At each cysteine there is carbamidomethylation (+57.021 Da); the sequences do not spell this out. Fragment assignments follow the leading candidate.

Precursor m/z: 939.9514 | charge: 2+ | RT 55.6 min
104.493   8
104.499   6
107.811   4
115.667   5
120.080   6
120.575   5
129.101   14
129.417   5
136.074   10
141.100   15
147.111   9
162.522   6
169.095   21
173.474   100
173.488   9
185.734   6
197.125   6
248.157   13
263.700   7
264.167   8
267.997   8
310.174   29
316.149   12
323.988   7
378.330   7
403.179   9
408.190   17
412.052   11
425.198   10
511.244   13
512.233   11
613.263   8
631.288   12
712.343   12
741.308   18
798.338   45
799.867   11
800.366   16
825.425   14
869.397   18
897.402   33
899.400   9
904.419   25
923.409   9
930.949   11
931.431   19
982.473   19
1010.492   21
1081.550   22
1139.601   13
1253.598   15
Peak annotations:
120.08,Imm-F
129.10,y1-H2O
141.10,a2
147.11,y1
169.10,b2
248.16,y2
264.17,b3-H2O
408.19,y3
511.24,b5
741.31,b7
798.34,y7
869.40,b8
897.40,y8
904.42,y16 2+
930.95,prec-H2O 2+
931.43,prec-NH3 2+
982.47,b9
1010.49,y9
1081.55,b10
1253.60,y11
ID: APLNDDDKIVGGFECTK
Conf.: 99%
Other contenders: n/a
Elemental formula: C80H127N21O29S; Precursor mass error: +2.8 ppm; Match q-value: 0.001; Observed mass: 1877.888 Da; Termini: one end was not made by the enzyme; Stretches of unproven order: L3-D5, G11-E14

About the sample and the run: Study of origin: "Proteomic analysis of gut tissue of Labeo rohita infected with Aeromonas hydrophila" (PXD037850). Sample: Labeo rohita. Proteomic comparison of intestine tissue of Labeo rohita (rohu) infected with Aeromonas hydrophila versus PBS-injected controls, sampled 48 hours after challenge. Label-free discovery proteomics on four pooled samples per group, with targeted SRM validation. The sample: material: intestine tissue; treatment: vehicle (PBS injection); time: 48 hours post infection. Proteolysis was carried out with trypsin. Spectra were acquired by HCD fragmentation; the instrument was Orbitrap Fusion.